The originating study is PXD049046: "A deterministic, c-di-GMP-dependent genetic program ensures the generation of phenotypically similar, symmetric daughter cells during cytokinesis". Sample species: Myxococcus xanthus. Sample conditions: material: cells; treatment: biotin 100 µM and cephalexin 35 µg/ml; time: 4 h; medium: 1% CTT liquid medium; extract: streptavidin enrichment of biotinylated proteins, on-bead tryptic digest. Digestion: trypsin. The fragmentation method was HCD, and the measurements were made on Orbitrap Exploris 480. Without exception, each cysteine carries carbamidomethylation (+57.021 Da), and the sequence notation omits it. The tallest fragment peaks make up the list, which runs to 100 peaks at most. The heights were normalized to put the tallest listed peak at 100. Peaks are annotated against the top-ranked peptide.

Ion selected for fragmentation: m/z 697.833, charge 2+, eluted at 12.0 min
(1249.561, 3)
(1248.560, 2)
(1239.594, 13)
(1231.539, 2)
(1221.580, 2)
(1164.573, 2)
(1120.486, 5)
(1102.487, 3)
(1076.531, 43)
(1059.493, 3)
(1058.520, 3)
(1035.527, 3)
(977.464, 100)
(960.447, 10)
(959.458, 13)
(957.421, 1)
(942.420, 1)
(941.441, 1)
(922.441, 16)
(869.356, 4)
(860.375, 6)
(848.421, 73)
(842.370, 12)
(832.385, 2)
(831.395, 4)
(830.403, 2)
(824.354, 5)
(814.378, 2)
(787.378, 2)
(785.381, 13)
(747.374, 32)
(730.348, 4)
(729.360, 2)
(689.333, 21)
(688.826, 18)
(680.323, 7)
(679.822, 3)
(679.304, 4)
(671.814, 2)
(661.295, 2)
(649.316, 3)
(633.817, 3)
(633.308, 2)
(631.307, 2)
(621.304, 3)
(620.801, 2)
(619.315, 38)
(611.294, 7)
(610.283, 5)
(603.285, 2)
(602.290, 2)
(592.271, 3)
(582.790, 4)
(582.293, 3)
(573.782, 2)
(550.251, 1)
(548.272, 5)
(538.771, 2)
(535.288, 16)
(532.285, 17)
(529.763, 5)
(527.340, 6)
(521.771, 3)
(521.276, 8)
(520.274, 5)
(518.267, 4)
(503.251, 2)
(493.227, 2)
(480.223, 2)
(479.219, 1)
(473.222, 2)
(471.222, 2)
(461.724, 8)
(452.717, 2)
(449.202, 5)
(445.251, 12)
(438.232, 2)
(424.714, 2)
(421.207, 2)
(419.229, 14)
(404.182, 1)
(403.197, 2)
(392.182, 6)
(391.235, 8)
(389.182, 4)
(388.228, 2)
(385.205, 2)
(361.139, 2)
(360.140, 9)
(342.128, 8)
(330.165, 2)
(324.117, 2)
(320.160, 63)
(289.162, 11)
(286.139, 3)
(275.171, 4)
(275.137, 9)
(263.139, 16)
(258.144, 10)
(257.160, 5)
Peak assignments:
precursor-H2O++ 13C: 689.33
precursor-H2O++: 688.83
y4: 535.29
y7: 922.44
y6: 785.38
b7-H2O: 842.37
y2-NH3: 258.14
b3: 360.14
b3-H2O: 342.13
y7++: 461.72
b7: 860.38
b5: 610.28
y2-H2O: 257.16
b9: 1120.49
y2: 275.17
y8++: 518.27
PYQ internal: 389.18
y9++: 582.79
b6-H2O: 679.30
b5-H2O: 592.27
b9-H2O: 1102.49
y8: 1035.53
b10 13C: 1249.56
y3: 438.23
b10: 1248.56
y10++: 633.31
y3-NH3: 421.21
y9: 1164.57
a7: 832.39
y7-H2O++: 452.72
y9-H2O++: 573.78
b4: 473.22
b10-NH3: 1231.54
b8++: 479.22
b8: 957.42
Best hit: ETEIHSYPYQK (0.99)
PTMs: none | Elemental formula: C63H91N15O21 | Calculated mass: 1393.6514 Da | Explained intensity: 25% | Bond coverage: 9 of 10 | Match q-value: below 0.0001 | Protein's organism: Myxococcus xanthus | Measured neutral mass: 1393.651 Da
Apparently also in the isolation window: GVYVETQSSGVNR (2+), giving y2 289.16, b3 320.16, y3 388.23, b4 419.23, y4 445.25, y5 532.29, b5 548.27, y6 619.32, b6 649.32, y7 747.37, y8 848.42, y9 977.46, y10 1076.53, b12 1221.58, y11 1239.59